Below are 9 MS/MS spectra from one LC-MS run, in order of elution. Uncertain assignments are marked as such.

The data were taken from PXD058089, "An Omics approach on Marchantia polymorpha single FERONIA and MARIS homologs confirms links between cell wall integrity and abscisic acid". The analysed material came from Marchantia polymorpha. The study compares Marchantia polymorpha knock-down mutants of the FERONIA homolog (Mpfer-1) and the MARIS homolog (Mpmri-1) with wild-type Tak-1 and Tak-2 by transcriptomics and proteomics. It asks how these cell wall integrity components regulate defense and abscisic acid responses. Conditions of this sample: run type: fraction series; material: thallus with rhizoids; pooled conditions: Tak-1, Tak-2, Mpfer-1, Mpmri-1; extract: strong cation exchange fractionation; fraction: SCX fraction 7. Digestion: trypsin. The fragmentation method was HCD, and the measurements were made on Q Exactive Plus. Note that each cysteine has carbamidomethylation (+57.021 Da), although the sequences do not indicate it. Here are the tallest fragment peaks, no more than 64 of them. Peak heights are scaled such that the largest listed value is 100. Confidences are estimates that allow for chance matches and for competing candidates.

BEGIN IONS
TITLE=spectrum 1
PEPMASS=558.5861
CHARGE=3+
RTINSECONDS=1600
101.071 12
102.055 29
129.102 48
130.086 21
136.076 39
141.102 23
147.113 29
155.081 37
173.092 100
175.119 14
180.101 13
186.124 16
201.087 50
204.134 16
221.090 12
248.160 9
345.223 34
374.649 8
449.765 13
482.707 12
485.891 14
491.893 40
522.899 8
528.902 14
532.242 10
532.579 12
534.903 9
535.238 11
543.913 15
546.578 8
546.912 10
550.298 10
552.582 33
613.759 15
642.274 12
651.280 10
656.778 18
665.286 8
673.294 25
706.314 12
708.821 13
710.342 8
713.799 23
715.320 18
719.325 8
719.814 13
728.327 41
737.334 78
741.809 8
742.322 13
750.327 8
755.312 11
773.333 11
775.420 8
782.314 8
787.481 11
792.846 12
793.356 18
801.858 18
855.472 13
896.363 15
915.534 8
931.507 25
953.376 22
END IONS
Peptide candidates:
#1 AEGPLKGSGEGYQNTK + a calcium ion in place of two protons (+37.947 Da) (site open) | 0.40
#2 something unlisted | 0.60
Measured neutral mass: 1672.736 Da
Annotated peaks: 147.113 [y1], 248.160 [y2], 710.342 [y6], 708.821 [y13++], 737.334 [y14++], 491.893 [y14+++], 801.858 [y15++], 534.903 [y15+++], 201.087 [b2], 482.707 [b10++], 656.778 [b13++], 713.799 [b14++], 129.102 [y1-H2O], 130.086 [y1-NH3], 728.327 [y14-H2O++], 792.846 [y15-H2O++], 755.312 [b15-H2O++], 173.092 [a2], 552.582 [precursor-H2O+++], 155.081 [int. GP], 186.124 [int. KG], 221.090 [int. GY], 101.071 [imm Q], 102.055 [imm E], 136.076 [imm Y], 535.238 [y15+++ iso1]

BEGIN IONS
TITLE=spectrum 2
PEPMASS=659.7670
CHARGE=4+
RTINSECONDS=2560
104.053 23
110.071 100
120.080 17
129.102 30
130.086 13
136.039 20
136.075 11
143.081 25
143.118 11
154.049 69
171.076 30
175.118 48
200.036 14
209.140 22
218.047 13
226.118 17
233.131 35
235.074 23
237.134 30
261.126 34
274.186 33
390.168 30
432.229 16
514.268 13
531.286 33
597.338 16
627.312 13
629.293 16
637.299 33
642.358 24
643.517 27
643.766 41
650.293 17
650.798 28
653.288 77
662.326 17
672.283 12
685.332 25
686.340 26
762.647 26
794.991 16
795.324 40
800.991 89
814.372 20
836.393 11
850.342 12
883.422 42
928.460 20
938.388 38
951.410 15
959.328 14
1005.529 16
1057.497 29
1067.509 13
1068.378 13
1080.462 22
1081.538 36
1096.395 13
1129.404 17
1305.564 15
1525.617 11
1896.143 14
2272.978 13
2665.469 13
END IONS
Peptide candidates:
#1 SM[Oxidation]DGSEHGDGGFHPQEDSSMQEVR picked at isotope +1 | 0.90
Mods: oxidation on M2
Backbone bonds with an ion: 11 of 23
Measured neutral mass: 2635.039 Da (M+1 peak)
Stretches of unproven order: S1-M2, G4-H7, G8-H13, P14-Q15, Q21-E22
Annotated peaks: 175.118 [y1], 274.186 [y2], 531.286 [y4], 662.326 [y5], 836.393 [y7], 951.410 [y8], 1080.462 [y9], 1305.564 [y11], 653.288 [y11++], 938.388 [y17++], 762.647 [y21+++], 800.991 [y22+++], 235.074 [b2], 514.268 [y4-NH3], 171.076 [b2-CH4SO], 643.517 [precursor-CH4SO++++], 104.053 [imm M], 110.071 [imm H], 120.080 [imm F], 643.766 [precursor-CH4SO++++ iso1]

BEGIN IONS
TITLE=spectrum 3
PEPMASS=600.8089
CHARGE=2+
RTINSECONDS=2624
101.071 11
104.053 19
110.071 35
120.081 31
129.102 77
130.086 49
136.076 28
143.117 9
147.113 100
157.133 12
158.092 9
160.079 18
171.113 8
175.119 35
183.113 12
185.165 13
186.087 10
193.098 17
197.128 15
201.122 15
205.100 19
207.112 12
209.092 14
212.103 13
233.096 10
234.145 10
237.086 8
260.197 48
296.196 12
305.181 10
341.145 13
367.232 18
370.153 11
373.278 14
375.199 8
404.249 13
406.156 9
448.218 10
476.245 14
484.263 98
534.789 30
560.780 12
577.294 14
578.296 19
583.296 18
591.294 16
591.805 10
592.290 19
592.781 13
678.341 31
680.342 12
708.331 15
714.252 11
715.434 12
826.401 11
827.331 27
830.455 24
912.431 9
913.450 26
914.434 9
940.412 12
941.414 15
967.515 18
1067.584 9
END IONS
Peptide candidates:
#1 MTHDDNLLLK picked at isotope +1 | 0.99
Mods: none
Backbone bonds with an ion: 8 of 9
Measured neutral mass: 1199.603 Da (M+1 peak)
Stretches of unproven order: D5-N6
Annotated peaks: 147.113 [y1], 260.197 [y2], 373.278 [y3], 715.434 [y6], 830.455 [y7], 967.515 [y8], 484.263 [y8++], 534.789 [y9++], 233.096 [b2], 370.153 [b3], 714.252 [b6], 827.331 [b7], 940.412 [b8], 129.102 [y1-H2O], 130.086 [y1-NH3], 205.100 [a2], 591.294 [precursor-H2O++], 104.053 [imm M], 110.071 [imm H], 941.414 [b8 iso1]

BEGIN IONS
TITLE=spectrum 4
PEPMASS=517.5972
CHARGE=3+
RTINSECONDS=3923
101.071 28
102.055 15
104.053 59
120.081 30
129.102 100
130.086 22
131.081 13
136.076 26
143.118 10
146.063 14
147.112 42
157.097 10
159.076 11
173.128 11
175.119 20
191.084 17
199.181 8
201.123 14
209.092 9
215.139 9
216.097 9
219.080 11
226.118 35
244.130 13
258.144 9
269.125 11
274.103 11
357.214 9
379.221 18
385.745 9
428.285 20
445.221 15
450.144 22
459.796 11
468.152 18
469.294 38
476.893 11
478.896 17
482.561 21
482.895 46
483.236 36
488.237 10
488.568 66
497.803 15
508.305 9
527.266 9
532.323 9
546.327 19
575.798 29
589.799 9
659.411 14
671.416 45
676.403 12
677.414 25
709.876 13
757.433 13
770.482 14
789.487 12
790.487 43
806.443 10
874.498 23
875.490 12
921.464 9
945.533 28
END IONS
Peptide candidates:
#1 MSADSLASQLAEAKK picked at isotope +1 | 0.90
Mods: none
Backbone bonds with an ion: 7 of 14
Measured neutral mass: 1549.770 Da (M+1 peak)
Stretches of unproven order: A3-L6, S8-Q9, A11-K14
Annotated peaks: 147.112 [y1], 546.327 [y5], 659.411 [y6], 874.498 [y8], 945.533 [y9], 709.876 [y14++], 219.080 [b2], 129.102 [y1-H2O], 130.086 [y1-NH3], 191.084 [a2], 101.071 [imm Q], 102.055 [imm E], 104.053 [imm M]

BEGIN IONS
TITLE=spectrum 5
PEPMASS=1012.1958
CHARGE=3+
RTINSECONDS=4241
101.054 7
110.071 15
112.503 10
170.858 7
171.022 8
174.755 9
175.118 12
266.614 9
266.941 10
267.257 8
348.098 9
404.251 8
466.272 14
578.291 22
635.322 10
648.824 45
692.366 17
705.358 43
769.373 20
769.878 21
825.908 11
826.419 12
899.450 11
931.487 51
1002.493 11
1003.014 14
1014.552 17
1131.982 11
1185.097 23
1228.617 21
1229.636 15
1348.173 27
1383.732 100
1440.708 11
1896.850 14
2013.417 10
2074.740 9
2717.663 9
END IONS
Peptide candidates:
#1 GPSPPAASPTSGPPQAHIPGNTPPSGPLPPPR picked at isotope +1 | 0.60
#2 something unlisted | 0.40
Measured neutral mass: 3033.566 Da (M+1 peak)
Annotated peaks: 175.118 [y1], 466.272 [y4], 1014.552 [y10], 1229.636 [y12], 1383.732 [y14], 692.366 [y14++], 1185.097 [y24++], 1228.617 [y25++], 1348.173 [y28++], 931.487 [y29+++], 578.291 [b7], 769.373 [b17++], 825.908 [b18++], 635.322 [y13-NH3++], 110.071 [imm H], 769.878 [b17++ iso1]

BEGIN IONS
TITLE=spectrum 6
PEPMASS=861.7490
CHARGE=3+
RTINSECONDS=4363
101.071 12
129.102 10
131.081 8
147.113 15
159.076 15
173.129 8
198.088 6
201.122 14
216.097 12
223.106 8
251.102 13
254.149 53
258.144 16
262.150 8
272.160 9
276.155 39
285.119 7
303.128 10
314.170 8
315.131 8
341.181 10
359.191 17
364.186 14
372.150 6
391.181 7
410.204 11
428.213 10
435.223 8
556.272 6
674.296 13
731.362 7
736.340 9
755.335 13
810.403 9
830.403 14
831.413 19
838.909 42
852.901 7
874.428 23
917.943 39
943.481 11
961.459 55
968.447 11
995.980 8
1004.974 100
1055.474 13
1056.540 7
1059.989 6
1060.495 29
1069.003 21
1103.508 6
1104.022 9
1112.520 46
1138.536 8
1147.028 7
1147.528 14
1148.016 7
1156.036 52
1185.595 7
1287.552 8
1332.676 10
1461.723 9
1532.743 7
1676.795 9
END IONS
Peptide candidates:
#1 GTLSSQSSSAGSAEFEIIRGPEDEK picked at isotope +1 | 0.99
Mods: none
Backbone bonds with an ion: 19 of 24
Measured neutral mass: 2582.225 Da (M+1 peak)
Stretches of unproven order: G1-T2, F15-I17, G20-E22
Annotated peaks: 147.113 [y1], 276.155 [y2], 391.181 [y3], 674.296 [y6], 830.403 [y7], 943.481 [y8], 1332.676 [y11], 1461.723 [y12], 731.362 [y12++], 1532.743 [y13], 810.403 [y14++], 1676.795 [y15], 838.909 [y15++], 874.428 [y16++], 917.943 [y17++], 961.459 [y18++], 1004.974 [y19++], 1069.003 [y20++], 1112.520 [y21++], 1156.036 [y22++], 159.076 [b2], 272.160 [b3], 359.191 [b4], 129.102 [y1-H2O], 258.144 [y2-H2O], 1059.989 [y20-H2O++], 1060.495 [y20-NH3++], 1147.028 [y22-H2O++], 1147.528 [y22-NH3++], 254.149 [b3-H2O], 341.181 [b4-H2O], 428.213 [b5-H2O], 556.272 [b6-H2O], 131.081 [a2], 173.129 [int. LS-CO], 198.088 [int. SQ-H2O], 201.122 [int. LS], 216.097 [int. SQ], 285.119 [int. SSQ-H2O], 303.128 [int. SSQ], 101.071 [imm Q], 831.413 [y7 iso1]

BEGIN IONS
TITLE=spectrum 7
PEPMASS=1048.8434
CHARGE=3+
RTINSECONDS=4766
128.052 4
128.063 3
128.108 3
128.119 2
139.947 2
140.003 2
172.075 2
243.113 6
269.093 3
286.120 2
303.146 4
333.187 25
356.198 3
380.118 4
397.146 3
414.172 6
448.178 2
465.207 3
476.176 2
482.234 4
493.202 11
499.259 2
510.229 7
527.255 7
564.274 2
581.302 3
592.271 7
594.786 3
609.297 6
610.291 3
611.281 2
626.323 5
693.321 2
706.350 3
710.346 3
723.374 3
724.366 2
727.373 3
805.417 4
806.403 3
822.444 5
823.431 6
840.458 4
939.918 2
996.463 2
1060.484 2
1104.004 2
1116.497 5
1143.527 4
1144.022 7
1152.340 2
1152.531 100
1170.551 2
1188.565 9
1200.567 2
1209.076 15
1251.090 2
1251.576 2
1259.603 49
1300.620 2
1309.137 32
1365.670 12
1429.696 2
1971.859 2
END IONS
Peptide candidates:
#1 GNNQLVTLPSGALSCINTDGTNGRGPTDGTR picked at isotope +1 | 0.90
Mods: only the fixed ones
Backbone bonds with an ion: 13 of 30
Measured neutral mass: 3143.508 Da (M+1 peak)
Stretches of unproven order: G1-N2, G11-A12, S14-D19, G20-D28, G29-R31
Annotated peaks: 333.187 [y3], 1188.565 [y12], 594.786 [y12++], 939.918 [y18++], 996.463 [y19++], 1060.484 [y21++], 1104.004 [y22++], 1152.531 [y23++], 1209.076 [y24++], 1259.603 [y25++], 1309.137 [y26++], 1365.670 [y27++], 1429.696 [y28++], 172.075 [b2], 414.172 [b4], 527.255 [b5], 626.323 [b6], 727.373 [b7], 840.458 [b8], 1170.551 [y12-H2O], 1143.527 [y23-H2O++], 1144.022 [y23-NH3++], 1200.567 [y24-NH3++], 1251.090 [y25-NH3++], 1300.620 [y26-NH3++], 269.093 [b3-NH3], 397.146 [b4-NH3], 510.229 [b5-NH3], 609.297 [b6-NH3], 710.346 [b7-NH3], 822.444 [b8-H2O], 823.431 [b8-NH3], 499.259 [a5]

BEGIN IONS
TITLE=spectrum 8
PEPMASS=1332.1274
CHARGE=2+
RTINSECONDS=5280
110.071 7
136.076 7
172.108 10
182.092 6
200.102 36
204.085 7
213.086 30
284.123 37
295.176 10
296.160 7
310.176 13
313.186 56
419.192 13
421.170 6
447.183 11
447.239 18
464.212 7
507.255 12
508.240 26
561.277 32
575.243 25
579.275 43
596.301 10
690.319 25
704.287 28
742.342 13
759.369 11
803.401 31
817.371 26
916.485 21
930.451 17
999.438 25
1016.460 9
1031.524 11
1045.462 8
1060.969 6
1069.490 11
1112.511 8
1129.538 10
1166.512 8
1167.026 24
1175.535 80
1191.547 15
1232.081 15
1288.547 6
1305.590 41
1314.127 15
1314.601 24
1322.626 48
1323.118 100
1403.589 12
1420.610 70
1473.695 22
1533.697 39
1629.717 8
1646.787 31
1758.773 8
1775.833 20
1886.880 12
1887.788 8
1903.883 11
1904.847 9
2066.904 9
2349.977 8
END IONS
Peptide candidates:
#1 QALPDAYQELIDNCDILENHYK picked at isotope +1 | 0.99
Mods: only the fixed ones
Backbone bonds with an ion: 18 of 21
Measured neutral mass: 2662.240 Da (M+1 peak)
Stretches of unproven order: Q1-A2, P4-D5, Y21-K22
Annotated peaks: 310.176 [y2], 447.239 [y3], 561.277 [y4], 690.319 [y5], 803.401 [y6], 916.485 [y7], 1031.524 [y8], 1191.547 [y9], 1305.590 [y10], 1420.610 [y11], 1533.697 [y12], 1646.787 [y13], 1775.833 [y14], 1903.883 [y15], 1069.490 [y17++], 1175.535 [y19++], 1232.081 [y20++], 200.102 [b2], 313.186 [b3], 596.301 [b6], 759.369 [b7], 1016.460 [b9], 1129.538 [b10], 1288.547 [y10-NH3], 1403.589 [y11-NH3], 1758.773 [y14-NH3], 1886.880 [y15-NH3], 1060.969 [y17-NH3++], 1166.512 [y19-H2O++], 1167.026 [y19-NH3++], 182.092 [b2-H2O], 295.176 [b3-H2O], 296.160 [b3-NH3], 507.255 [b5-H2O], 508.240 [b5-NH3], 579.275 [b6-NH3], 742.342 [b7-NH3], 999.438 [b9-NH3], 1112.511 [b10-NH3], 172.108 [a2], 1322.626 [precursor-H2O++], 1323.118 [precursor-NH3++], 213.086 [int. PD], 284.123 [int. PDA], 421.170 [int. YQE], 575.243 [int. PDAYQ], 704.287 [int. PDAYQE], 110.071 [imm H], 136.076 [imm Y]

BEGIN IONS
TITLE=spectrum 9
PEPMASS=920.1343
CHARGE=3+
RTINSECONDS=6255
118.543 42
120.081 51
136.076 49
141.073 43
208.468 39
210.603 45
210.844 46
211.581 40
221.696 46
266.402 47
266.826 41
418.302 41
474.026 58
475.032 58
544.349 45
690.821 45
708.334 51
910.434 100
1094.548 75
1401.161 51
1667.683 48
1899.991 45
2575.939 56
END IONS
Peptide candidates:
#1 ETGYDIAVASEIMAVLALTTSLADM[Oxidation]R picked at isotope +1 | 0.60
#2 something unlisted | 0.40
Measured neutral mass: 2757.381 Da (M+1 peak)
Annotated peaks: 708.334 [y6], 910.434 [y8], 1094.548 [y10], 136.076 [imm Y]